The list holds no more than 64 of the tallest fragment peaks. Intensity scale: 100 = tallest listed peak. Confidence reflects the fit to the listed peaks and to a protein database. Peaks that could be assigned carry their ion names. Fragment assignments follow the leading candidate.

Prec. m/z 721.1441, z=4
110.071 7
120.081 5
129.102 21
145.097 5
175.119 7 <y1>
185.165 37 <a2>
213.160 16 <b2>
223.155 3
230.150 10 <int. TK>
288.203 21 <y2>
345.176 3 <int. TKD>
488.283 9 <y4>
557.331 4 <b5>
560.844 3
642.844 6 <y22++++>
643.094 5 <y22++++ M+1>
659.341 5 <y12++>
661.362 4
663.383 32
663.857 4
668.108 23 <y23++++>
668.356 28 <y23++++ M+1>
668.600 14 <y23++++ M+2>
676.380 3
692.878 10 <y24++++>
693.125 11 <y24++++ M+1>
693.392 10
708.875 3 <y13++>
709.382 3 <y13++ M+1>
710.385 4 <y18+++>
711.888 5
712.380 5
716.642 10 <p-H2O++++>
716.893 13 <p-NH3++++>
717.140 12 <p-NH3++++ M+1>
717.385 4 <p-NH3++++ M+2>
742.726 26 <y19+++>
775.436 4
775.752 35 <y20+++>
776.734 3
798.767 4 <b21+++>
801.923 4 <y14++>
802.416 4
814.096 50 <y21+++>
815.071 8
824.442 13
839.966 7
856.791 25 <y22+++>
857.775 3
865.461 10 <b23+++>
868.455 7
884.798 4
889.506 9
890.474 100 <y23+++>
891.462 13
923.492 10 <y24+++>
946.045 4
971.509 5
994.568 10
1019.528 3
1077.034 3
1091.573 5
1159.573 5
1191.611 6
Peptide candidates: {"LVTKDVPIRQEWVGTLRGTEDAEIR": "firm, 99%"}
Formula: C126H209N37O40 | Error: +0.5 ppm | Share of listed intensity explained: 70% | Cleavages seen: 13 of 24 | Protein: Efflux transporter, RND family, MFP subunit (Amuc_2041, B2UP80) | Location: 47-71 | Organism: Akkermansia muciniphila | Precursor neutral mass: 2880.547 Da

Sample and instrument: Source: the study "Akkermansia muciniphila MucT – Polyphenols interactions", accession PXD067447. The analysed material came from Akkermansia muciniphila ATCC BAA-835. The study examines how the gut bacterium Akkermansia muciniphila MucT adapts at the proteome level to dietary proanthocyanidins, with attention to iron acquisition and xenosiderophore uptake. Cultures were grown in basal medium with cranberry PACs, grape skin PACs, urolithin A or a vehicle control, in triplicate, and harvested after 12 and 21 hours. Sample conditions: strain: MucT (ATCC BAA-835); material: cells; medium: basal medium; treatment: vehicle control; time: 12 h. The digesting enzyme was trypsin. Fragmentation: HCD; instrument: Orbitrap Exploris 480.